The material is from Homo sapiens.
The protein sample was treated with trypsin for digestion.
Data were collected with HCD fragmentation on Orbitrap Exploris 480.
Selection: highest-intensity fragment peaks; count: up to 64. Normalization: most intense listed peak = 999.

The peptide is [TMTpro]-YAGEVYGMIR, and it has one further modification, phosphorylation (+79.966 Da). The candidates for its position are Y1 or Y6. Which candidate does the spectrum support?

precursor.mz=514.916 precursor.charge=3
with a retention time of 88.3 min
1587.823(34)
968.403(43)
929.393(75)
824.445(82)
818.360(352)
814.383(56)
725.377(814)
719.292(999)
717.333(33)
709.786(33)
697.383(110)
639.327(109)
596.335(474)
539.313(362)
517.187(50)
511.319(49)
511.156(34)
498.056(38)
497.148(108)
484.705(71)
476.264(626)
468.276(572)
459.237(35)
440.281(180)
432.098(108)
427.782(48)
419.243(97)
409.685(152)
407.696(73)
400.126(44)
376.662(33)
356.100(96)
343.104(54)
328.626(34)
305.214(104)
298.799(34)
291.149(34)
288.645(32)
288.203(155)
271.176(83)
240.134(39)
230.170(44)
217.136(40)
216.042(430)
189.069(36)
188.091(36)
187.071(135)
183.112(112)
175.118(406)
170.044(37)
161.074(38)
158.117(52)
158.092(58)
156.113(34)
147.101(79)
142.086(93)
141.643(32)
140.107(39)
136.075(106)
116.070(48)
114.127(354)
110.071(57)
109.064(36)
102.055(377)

b1 at 468.276, y5 at 719.292 and b4 at 725.377: consistent with Y6, not with Y1. The modification lies on Y6, hence [TMTpro]-YAGEVY[Phospho]GMIR.

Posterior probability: 99%
Annotated peaks:
- 719.292: y5
- 725.377: b4
- 476.264: y4
- 468.276: b1
- 596.335: b3
- 216.042: imm(Y(ph))
- 175.118: y1
- 102.055: imm(E)
- 539.313: b2
- 818.360: y6
- 440.281: a1
- 288.203: y2
- 409.685: y6^2+
- 187.071: internal GE
- 697.383: a4
- 432.098: internal Y[Phospho]GM
- 136.075: imm(Y)
- 305.214: tag ion
- 419.243: y3
- 271.176: y2-NH3
- 824.445: b5
- 929.393: y7-H2O
- 158.092: y1-NH3
- 343.104: internal VY[Phospho]
- 511.319: a2
- 400.126: internal VY[Phospho]G
- 161.074: internal GM-CO
- 189.069: internal GM
- 459.237: y4-NH3